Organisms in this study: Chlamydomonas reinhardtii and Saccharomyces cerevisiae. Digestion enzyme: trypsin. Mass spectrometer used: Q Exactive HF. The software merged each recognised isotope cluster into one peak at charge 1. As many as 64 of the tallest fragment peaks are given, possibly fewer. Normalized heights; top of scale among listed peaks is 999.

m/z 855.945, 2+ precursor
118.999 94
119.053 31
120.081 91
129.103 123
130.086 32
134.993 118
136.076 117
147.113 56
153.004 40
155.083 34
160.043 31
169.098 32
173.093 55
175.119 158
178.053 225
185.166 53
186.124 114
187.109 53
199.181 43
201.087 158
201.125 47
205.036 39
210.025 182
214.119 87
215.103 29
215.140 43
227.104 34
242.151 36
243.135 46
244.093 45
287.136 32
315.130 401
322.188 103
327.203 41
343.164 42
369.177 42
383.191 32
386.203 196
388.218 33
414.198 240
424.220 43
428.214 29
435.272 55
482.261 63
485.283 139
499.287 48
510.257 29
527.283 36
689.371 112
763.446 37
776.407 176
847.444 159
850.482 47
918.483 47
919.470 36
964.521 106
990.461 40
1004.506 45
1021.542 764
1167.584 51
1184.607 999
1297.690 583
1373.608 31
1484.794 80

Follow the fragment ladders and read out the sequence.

Precursor (2+) at m/z 855.945: neutral mass 1709.875 Da.

y ladder from the C-terminus, baseline water + proton = 19.018:
y1 175.119: +156.101 = R
y2 322.188: +147.069 = F
y3 435.272: +113.084 = L/I
y? 763.446: +328.174 = residues not identified by this step
y? 850.482: +87.036 = S
y? 964.521: +114.039 = N
y? 1021.542: +57.021 = G
y? 1184.607: +163.065 = Y
y? 1297.690: +113.083 = L/I
Gap between the last y ion and the whole peptide (MH+): 413.19 = residues not identified by this step

b fragments, read from the N-terminus, starting with one proton (1.007):
b2 201.087: +200.080 = tentatively A + E, or C + P, order unknown
b3 315.130: +114.043 = N
b4 414.198: +99.068 = V
b5 527.283: +113.085 = L/I

Putting the steps together: (200.080 Da)NVLYGNS(328.174 Da)LFR. This is not a full sequence. Mass does not tell L from I, so L stands for either.

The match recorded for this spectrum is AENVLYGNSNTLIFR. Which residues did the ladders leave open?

200.080 Da is AE, whose residues add up to 200.080.
328.174 Da is NTL, whose residues add up to 328.175.
Peptide mass: 1709.874 Da (calculated).

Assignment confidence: 99%
Marked peaks:
120.08,imm(F)
136.08,imm(Y)
173.09,a2
175.12,y1
186.12,internal NV-28
201.09,b2
214.12,internal NV
215.14,internal TL
244.09,internal EN
287.14,a3
315.13,b3
322.19,y2
327.20,internal NVL
343.16,internal ENV
386.20,a4
414.20,b4
435.27,y3
499.29,a5
510.26,b5-17
527.28,b5
763.45,y6
850.48,y7
964.52,y8
1021.54,y9
1167.58,y10-17
1184.61,y10
1297.69,y11